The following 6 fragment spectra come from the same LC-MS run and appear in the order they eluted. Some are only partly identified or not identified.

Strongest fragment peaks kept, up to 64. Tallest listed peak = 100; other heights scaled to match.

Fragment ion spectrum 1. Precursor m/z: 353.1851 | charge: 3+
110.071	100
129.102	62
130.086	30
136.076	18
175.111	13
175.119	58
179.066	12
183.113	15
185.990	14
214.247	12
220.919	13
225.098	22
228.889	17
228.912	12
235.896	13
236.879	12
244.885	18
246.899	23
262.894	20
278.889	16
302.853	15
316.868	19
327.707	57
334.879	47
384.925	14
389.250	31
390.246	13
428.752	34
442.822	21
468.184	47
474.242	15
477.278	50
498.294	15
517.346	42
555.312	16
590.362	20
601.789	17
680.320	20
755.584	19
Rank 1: HSQDLSSKR (fairly high, 95%)
Mods: none | Molecular formula: C42H72N16O16 | Share of listed intensity explained: 31% | Cleavages seen: 5 of 8 | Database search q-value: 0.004 | Precursor neutral mass: 1056.533 Da
Labelled peaks:
110.071	100	immonium H
129.102	62	unassigned
130.086	30	unassigned
136.076	18	unassigned
175.111	13	unassigned
175.119	58	y1+
179.066	12	unassigned
183.113	15	unassigned
185.990	14	unassigned
214.247	12	unassigned
220.919	13	unassigned
225.098	22	b2+
228.889	17	unassigned
228.912	12	unassigned
235.896	13	unassigned
236.879	12	unassigned
244.885	18	unassigned
246.899	23	unassigned
262.894	20	unassigned
278.889	16	unassigned
302.853	15	unassigned
316.868	19	unassigned
327.707	57	unassigned
334.879	47	unassigned
384.925	14	unassigned
389.250	31	unassigned
390.246	13	y3+
428.752	34	unassigned
442.822	21	unassigned
468.184	47	b4+
474.242	15	unassigned
477.278	50	y4+
498.294	15	unassigned
517.346	42	unassigned
555.312	16	unassigned
590.362	20	y5+
601.789	17	unassigned
680.320	20	unassigned
755.584	19	unassigned

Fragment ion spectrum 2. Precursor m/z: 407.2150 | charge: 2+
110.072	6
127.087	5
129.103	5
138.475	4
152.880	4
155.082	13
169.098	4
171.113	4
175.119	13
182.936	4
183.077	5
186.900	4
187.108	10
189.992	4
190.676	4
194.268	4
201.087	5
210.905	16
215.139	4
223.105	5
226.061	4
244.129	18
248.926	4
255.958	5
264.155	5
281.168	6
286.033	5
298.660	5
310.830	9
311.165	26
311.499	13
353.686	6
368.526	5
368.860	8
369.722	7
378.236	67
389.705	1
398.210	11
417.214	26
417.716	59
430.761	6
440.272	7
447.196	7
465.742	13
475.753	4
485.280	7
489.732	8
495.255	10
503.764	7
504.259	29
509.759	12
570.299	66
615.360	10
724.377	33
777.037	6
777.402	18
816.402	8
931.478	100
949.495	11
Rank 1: unassigned
Precursor neutral mass: 812.415 Da

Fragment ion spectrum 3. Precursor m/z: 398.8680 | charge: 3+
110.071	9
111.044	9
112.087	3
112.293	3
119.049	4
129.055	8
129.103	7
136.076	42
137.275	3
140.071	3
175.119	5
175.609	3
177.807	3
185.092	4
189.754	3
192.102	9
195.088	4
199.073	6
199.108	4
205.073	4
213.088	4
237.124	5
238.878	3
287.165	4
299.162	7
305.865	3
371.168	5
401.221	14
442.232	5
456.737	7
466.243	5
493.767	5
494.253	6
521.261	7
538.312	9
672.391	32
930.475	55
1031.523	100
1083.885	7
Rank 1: YTEEVRQGGR (fairly high, 95%)
Mods: none | Molecular formula: C49H79N17O18 | Share of listed intensity explained: 64% | Cleavages seen: 6 of 9 | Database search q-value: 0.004 | Precursor neutral mass: 1193.582 Da
Labelled peaks:
110.071	9	unassigned
111.044	9	unassigned
112.087	3	immonium R-NH3
112.293	3	unassigned
119.049	4	unassigned
129.055	8	unassigned
129.103	7	unassigned
136.076	42	immonium Y
137.275	3	unassigned
140.071	3	unassigned
175.119	5	y1+
175.609	3	unassigned
177.807	3	unassigned
185.092	4	unassigned
189.754	3	unassigned
192.102	9	unassigned
195.088	4	unassigned
199.073	6	unassigned
199.108	4	unassigned
205.073	4	unassigned
213.088	4	unassigned
237.124	5	a2+
238.878	3	unassigned
287.165	4	y5++
299.162	7	unassigned
305.865	3	unassigned
371.168	5	unassigned
401.221	14	y7++
442.232	5	unassigned
456.737	7	y8-H2O++
466.243	5	unassigned
493.767	5	unassigned
494.253	6	unassigned
521.261	7	unassigned
538.312	9	unassigned
672.391	32	y6+
930.475	55	y8+
1031.523	100	y9+
1083.885	7	unassigned

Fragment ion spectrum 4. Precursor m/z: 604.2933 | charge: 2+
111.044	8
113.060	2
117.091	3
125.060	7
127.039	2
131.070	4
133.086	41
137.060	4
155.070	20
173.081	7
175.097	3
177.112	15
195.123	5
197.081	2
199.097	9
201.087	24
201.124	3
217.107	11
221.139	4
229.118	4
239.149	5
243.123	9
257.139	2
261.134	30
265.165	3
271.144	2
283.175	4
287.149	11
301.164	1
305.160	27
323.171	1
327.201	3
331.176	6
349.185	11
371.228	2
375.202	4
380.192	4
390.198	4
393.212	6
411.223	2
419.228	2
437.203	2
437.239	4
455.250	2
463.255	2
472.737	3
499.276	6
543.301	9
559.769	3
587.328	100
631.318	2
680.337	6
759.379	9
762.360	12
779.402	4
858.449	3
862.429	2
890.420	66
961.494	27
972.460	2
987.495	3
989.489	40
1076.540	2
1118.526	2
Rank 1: unassigned
Precursor neutral mass: 1206.572 Da

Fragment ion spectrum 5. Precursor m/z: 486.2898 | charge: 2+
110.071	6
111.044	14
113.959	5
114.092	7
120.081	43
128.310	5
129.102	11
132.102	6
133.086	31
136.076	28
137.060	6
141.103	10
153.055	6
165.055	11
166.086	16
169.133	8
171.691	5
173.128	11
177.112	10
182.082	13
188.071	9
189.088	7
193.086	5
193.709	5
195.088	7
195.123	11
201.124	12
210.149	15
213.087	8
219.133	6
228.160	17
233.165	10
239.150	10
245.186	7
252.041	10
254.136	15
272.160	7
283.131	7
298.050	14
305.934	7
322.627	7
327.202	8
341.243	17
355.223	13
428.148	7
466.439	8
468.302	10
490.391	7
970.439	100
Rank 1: no peptide assigned
Precursor neutral mass: 970.565 Da

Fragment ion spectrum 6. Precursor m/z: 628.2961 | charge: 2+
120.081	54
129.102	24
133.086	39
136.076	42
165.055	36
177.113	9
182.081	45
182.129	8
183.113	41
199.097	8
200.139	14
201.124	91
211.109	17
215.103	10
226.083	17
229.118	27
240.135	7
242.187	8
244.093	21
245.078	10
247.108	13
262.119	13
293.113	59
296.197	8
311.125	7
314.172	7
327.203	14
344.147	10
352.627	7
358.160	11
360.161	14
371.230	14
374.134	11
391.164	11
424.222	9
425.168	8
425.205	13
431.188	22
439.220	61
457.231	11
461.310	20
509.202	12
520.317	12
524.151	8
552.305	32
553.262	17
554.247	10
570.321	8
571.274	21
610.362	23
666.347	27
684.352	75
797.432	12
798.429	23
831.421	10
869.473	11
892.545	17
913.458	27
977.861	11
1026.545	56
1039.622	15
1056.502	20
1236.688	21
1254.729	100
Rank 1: QVVDEIFNEY (high, 99%)
Mods: none | Molecular formula: C57H82N12O20 | Share of listed intensity explained: 36% | Cleavages seen: 6 of 9 | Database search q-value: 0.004 | Precursor neutral mass: 1254.578 Da
Labelled peaks:
120.081	54	immonium F
129.102	24	unassigned
133.086	39	unassigned
136.076	42	immonium Y
165.055	36	unassigned
177.113	9	unassigned
182.081	45	y1+
182.129	8	unassigned
183.113	41	unassigned
199.097	8	unassigned
200.139	14	a2+
201.124	91	unassigned
211.109	17	b2-NH3+
215.103	10	unassigned
226.083	17	unassigned
229.118	27	unassigned
240.135	7	unassigned
242.187	8	unassigned
244.093	21	unassigned
245.078	10	unassigned
247.108	13	unassigned
262.119	13	unassigned
293.113	59	y2-H2O+
296.197	8	unassigned
311.125	7	y2+
314.172	7	int VVD
327.203	14	b3+
344.147	10	int VDE
352.627	7	unassigned
358.160	11	int DEI
360.161	14	unassigned
371.230	14	unassigned
374.134	11	unassigned
391.164	11	int FNE
424.222	9	b4-H2O+
425.168	8	y3+
425.205	13	b4-NH3+
431.188	22	unassigned
439.220	61	unassigned
457.231	11	int VDEI
461.310	20	unassigned
509.202	12	unassigned
520.317	12	unassigned
524.151	8	unassigned
552.305	32	unassigned
553.262	17	b5-H2O+
554.247	10	b5-NH3+
570.321	8	unassigned
571.274	21	b5+
610.362	23	unassigned
666.347	27	b6-H2O+
684.352	75	b6+
797.432	12	unassigned
798.429	23	unassigned
831.421	10	b7+
869.473	11	unassigned
892.545	17	unassigned
913.458	27	unassigned
977.861	11	unassigned
1026.545	56	unassigned
1039.622	15	unassigned
1056.502	20	b9-H2O+
1236.688	21	unassigned
1254.729	100	unassigned

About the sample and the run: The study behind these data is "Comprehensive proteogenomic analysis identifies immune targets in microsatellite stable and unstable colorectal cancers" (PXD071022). Organism of origin: Homo sapiens. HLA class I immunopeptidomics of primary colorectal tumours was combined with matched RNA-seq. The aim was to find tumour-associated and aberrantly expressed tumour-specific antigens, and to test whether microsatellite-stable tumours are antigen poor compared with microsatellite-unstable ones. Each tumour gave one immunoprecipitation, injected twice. Digestion enzyme: none used. Instrument | Orbitrap Ascend.